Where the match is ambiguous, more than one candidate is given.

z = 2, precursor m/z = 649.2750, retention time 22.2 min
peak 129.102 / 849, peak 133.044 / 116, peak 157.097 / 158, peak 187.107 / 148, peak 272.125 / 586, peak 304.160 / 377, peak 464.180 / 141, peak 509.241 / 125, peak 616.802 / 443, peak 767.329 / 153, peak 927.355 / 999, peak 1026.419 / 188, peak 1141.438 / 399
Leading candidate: GVN(deam)VC(cam)Q(deam)ETC(cam)TK (0.99)
PTMs: deamidation on N3, carbamidomethylation on C5, deamidation on Q6 and carbamidomethylation on C9
Chemical formula: C50H84N14O22S2
Calculated monoisotopic mass: 1296.5326 Da
Precursor error: +2.2 ppm
Intensity explained: 79%
Cleavages seen: 5 of 10
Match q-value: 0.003
Protein's organism: Homo sapiens
What each peak is:
mz,ion
129.102,a2
133.044,imm. C(cam)
157.097,b2
272.125,b3
464.180,y7^2+
509.241,y4
767.329,y6
927.355,y7
1026.419,y8
1141.438,y9

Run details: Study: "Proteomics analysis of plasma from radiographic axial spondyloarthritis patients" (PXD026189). The sample was sourced from Homo sapiens. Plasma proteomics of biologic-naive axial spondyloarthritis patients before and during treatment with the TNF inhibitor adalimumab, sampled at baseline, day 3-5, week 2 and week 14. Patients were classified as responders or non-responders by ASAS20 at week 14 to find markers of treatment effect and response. Recorded for this sample: material: depleted plasma; treatment: adalimumab; clinical group: axial spondyloarthritis, responder. Proteolysis: trypsin. Acquisition was done on Q Exactive HF.